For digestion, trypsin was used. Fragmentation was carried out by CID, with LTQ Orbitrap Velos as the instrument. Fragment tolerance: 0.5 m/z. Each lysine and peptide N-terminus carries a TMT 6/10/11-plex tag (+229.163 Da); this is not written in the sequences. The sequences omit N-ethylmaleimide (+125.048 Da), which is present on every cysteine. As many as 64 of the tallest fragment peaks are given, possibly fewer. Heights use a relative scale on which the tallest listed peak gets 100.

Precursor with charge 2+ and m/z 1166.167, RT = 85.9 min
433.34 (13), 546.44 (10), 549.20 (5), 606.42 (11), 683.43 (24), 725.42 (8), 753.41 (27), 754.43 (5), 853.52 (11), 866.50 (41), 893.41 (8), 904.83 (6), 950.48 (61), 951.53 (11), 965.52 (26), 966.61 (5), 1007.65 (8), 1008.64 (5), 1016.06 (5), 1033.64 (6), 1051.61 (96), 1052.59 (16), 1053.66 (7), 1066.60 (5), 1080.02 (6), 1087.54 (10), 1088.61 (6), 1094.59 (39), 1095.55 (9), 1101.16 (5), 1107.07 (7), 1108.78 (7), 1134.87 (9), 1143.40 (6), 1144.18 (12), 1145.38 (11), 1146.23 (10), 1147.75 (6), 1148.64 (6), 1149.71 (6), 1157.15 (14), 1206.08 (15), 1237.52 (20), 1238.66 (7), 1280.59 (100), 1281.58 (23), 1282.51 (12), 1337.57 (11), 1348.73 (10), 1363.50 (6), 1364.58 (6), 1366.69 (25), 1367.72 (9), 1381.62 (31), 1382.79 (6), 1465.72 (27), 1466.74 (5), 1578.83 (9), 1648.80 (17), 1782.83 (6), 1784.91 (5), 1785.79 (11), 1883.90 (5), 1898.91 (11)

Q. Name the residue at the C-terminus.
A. Residue: lysine (K).

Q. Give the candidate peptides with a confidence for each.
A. AFTGFIVEADTPGIHIGK [confident]

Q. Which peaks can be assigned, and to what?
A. 433.34 = y2 | 546.44 = y3 | 549.20 = b3 | 606.42 = b4 | 683.43 = y4 | 725.42 = a5 | 753.41 = b5 | 754.43 = b5 13C | 853.52 = y6 | 866.50 = b6 | 893.41 = b15++ | 950.48 = y7 | 951.53 = y7 13C | 965.52 = b7 | 966.61 = b7 13C | 1016.06 = y17++ | 1033.64 = y8-H2O | 1051.61 = y8 | 1052.59 = y8 13C | 1066.60 = a8 | 1094.59 = b8 | 1095.55 = b8 13C | 1148.64 = y9-H2O | 1149.71 = y9-H2O 13C | 1157.15 = prec-H2O++ | 1237.52 = y10 | 1238.66 = y10 13C | 1280.59 = b10 | 1281.58 = b10 13C | 1348.73 = y11-H2O | 1366.69 = y11 | 1367.72 = y11 13C | 1381.62 = b11 | 1382.79 = b11 13C | 1465.72 = y12 | 1466.74 = y12 13C | 1578.83 = y13 | 1648.80 = b14 | 1782.83 = y15 | 1785.79 = b15 | 1883.90 = y16 | 1898.91 = b16

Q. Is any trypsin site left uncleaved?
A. No, none.

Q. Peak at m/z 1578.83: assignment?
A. m/z 1578.83 is labelled y13, which refers to the last 13 residues (IVEADTPGIHIGK), charge 1+.

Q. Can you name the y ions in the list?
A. y2, y3, y4, y6, y7, y8, y10, y11, y12, y13, y15, y16 and y17.